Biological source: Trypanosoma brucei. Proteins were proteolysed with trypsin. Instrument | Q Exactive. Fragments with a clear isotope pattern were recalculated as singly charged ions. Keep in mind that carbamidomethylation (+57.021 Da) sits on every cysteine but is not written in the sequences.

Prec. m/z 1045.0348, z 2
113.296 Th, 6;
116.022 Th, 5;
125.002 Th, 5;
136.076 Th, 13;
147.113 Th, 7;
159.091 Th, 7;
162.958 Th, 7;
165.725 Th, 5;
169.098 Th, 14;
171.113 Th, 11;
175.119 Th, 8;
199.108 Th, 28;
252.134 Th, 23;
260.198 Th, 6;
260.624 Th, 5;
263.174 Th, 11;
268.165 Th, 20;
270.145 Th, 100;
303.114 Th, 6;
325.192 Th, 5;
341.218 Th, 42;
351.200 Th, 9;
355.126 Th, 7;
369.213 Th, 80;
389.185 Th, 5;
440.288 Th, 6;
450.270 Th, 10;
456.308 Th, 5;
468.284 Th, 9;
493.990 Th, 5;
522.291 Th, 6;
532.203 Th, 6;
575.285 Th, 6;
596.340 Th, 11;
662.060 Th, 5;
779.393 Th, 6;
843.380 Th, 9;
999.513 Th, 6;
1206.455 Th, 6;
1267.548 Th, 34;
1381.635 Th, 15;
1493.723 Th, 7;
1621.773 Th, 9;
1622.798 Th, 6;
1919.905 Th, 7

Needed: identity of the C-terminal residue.
The residue is lysine (K).

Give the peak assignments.
y1	147.11
y2	260.20
y4	522.29
y6	779.39
y10	1267.55
y12	1493.72
y14	1621.77
b2	199.11
b3	270.15
b4	369.21
b5	468.28
b7	596.34
b3-H2O	252.13
b4-H2O	351.20
b5-H2O	450.27
a2	171.11
a4	341.22
a5	440.29
PA internal	169.10
PAV internal	268.17

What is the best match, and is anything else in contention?
1. TPAVVGALIDCNVQEDFIK (0.99)

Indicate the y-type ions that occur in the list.
y1, y2, y4, y6, y10, y12 and y14.